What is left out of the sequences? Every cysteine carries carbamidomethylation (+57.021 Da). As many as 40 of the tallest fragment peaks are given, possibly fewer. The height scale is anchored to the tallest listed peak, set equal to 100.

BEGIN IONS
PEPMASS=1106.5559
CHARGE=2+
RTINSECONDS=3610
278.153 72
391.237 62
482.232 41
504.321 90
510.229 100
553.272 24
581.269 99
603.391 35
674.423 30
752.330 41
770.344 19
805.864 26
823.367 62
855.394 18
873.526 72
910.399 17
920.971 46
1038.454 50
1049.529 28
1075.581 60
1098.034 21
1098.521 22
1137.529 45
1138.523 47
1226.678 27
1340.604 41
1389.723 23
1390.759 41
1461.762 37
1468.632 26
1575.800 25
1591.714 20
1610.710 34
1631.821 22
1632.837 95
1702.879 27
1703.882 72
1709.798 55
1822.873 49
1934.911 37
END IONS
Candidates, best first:
#1 DGSIHAGNASQVSDGAAAVLLMK | secure, 99%
Mods: none | Chemical formula: C92H154N28O33S | Precursor mass error: +0.8 ppm | Matched intensity: 58% | Bond coverage: 13 of 22 | Source protein: acetyl-CoA C-acyltransferase (SMACR_03432, A0A8S8ZM99) | Order not fixed by the main ion series: D1-H5, G7-N8, S13-D14, G15-A17, M22-K23
Ions assigned:
510.23	b5+
581.27	b6+
504.32	y4+
278.15	y2+
873.53	y9+
391.24	y3+
823.37	b9+
1075.58	y11+
1038.45	b11+
1138.52	b12+ M+1
1137.53	b12+
752.33	b8+
482.23	a5+
603.39	y5+
674.42	y6+
1702.88	y18+
553.27	a6+
1098.03	p-NH3++
1591.71	b18-H2O+
910.40	b10+

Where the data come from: Biological source: Sordaria macrospora. Sample conditions: strain: R19027 (wild type); genotype: wild type; genome: PRJNA391581; material: mycelium; time: 7 days; medium: BMM liquid medium; method: trypsin digestion, pH 8. Digest: trypsin.